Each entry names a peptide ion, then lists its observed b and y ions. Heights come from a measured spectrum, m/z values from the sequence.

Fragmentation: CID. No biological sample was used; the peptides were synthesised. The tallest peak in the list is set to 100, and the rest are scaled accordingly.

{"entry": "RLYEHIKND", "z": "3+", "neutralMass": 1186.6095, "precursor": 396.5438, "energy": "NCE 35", "ions": [[134.045, 10, "y1"], [135.600, 3, "b2++"], [248.088, 7, "y2"], [270.192, 7, "b2"], [313.666, 31, "y5++"], [350.182, 100, "b5++"], [376.183, 38, "y3"], [378.188, 41, "y6++"], [406.724, 14, "b6++"], [433.256, 21, "b3"], [470.772, 31, "b7++"], [489.267, 52, "y4"], [516.261, 3, "y8++"], [527.793, 34, "b8++"], [562.298, 59, "b4"], [626.326, 7, "y5"], [699.357, 17, "b5"], [812.441, 10, "b6"]]}

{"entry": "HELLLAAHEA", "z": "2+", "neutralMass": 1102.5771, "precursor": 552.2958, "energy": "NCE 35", "ions": [[267.109, 21, "b2"], [356.156, 12, "y3"], [362.703, 8, "y7++"], [380.193, 4, "b3"], [427.194, 4, "y4"], [443.251, 46, "b8++"], [493.277, 21, "b4"], [498.231, 12, "y5"], [507.772, 100, "b9++"], [606.361, 8, "b5"], [611.315, 12, "y6"], [677.398, 8, "b6"], [724.399, 12, "y7"], [748.435, 38, "b7"], [837.483, 38, "y8"], [885.494, 12, "b8"], [966.525, 12, "y9"]]}

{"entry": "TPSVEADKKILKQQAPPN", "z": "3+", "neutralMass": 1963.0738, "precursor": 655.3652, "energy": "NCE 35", "ions": [[199.108, 3, "b2"], [230.114, 12, "y2"], [327.166, 59, "y3"], [385.208, 3, "b4"], [398.203, 4, "y4"], [478.756, 4, "b9++"], [514.251, 4, "b5"], [526.262, 6, "y5"], [535.298, 6, "b10++"], [568.843, 4, "y10++"], [585.288, 3, "b6"], [591.840, 7, "b11++"], [632.890, 18, "y11++"], [690.404, 3, "y12++"], [700.315, 19, "b7"], [725.922, 7, "y13++"], [782.416, 15, "y7"], [783.946, 13, "b14++"], [790.444, 15, "y14++"], [819.465, 100, "b15++"], [828.410, 4, "b8"], [839.978, 6, "y15++"], [867.991, 22, "b16++"], [883.494, 47, "y16++"], [895.500, 9, "y8"], [916.517, 3, "b17++"], [932.020, 4, "y17++"], [956.505, 3, "b9"], [1008.584, 4, "y9"], [1182.673, 3, "b11"]]}

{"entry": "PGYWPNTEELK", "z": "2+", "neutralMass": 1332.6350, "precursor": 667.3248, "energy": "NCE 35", "ions": [[260.197, 4, "y2"], [318.145, 19, "b3"], [389.239, 1, "y3"], [504.224, 22, "b4"], [508.756, 1, "y8++"], [518.282, 1, "y4"], [590.288, 1, "y9++"], [601.277, 2, "b5"], [619.330, 2, "y5"], [733.373, 3, "y6"], [830.425, 100, "y7"], [945.410, 2, "b8"], [1016.505, 26, "y8"], [1074.453, 8, "b9"], [1179.568, 7, "y9"], [1187.537, 3, "b10"], [1236.589, 6, "y10"]]}

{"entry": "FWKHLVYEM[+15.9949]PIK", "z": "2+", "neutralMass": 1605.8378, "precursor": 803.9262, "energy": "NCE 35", "ions": [[334.155, 28, "b2"], [357.250, 17, "y3"], [406.234, 6, "b6++"], [462.250, 14, "b3"], [487.766, 8, "b7++"], [504.285, 19, "y4"], [552.287, 8, "b8++"], [573.305, 33, "y9++"], [599.309, 11, "b4"], [625.805, 11, "b9++"], [633.328, 22, "y5"], [637.352, 36, "y10++"], [674.331, 17, "b10++"], [712.393, 61, "b5"], [730.873, 53, "b11++"], [796.391, 42, "y6"], [811.461, 11, "b6"], [895.459, 58, "y7"], [974.525, 8, "b7"], [1008.543, 50, "y8"], [1103.567, 28, "b8"], [1145.602, 100, "y9"], [1250.603, 17, "b9"], [1273.697, 11, "y10"], [1347.655, 3, "b10"], [1459.777, 14, "y11"], [1460.740, 14, "b11"]]}